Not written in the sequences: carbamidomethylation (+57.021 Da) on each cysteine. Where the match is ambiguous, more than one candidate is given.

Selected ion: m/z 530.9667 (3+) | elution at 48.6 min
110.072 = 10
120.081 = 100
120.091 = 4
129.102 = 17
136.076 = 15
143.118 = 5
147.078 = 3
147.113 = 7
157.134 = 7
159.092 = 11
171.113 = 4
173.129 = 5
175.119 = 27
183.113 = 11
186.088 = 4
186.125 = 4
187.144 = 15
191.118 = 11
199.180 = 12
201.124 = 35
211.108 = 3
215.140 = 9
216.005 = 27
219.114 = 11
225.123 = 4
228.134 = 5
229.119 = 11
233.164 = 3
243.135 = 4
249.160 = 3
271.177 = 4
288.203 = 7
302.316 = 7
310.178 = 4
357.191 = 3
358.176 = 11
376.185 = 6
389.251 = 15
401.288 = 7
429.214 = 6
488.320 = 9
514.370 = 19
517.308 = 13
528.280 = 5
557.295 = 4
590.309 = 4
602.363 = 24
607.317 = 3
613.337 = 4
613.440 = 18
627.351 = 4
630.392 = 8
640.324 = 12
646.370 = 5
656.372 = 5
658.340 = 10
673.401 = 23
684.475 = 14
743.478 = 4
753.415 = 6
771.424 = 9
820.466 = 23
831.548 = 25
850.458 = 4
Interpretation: DKELATIFANVTIR
Assignment confidence: 98%
Mods: none | Chemical formula: C71H119N19O22 | Bonds covered: 9 of 13 | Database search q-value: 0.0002 | Protein: Histone H2A (QR46_1957, A0A132NVC9)
Peak labels:
175.119  y1
288.203  y2
389.251  y3
488.320  y4
602.363  y5
673.401  y6
820.466  y7
557.295  b5
658.340  b6
771.424  b7
271.177  y2-NH3
186.125  y3-H2O++
656.372  y6-NH3
640.324  b6-H2O
753.415  b7-H2O
120.081  imm(F)

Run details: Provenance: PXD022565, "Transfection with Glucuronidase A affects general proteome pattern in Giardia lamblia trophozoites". The sample was taken from Giardia duodenalis assemblage B. Conditions of this sample: strain: WBC6; material: trophozoites; genotype: wild type (untransfected); medium: modified TYI-S-33. Digestion: trypsin. For these measurements the instrument was Q Exactive HF and fragmentation was done by HCD.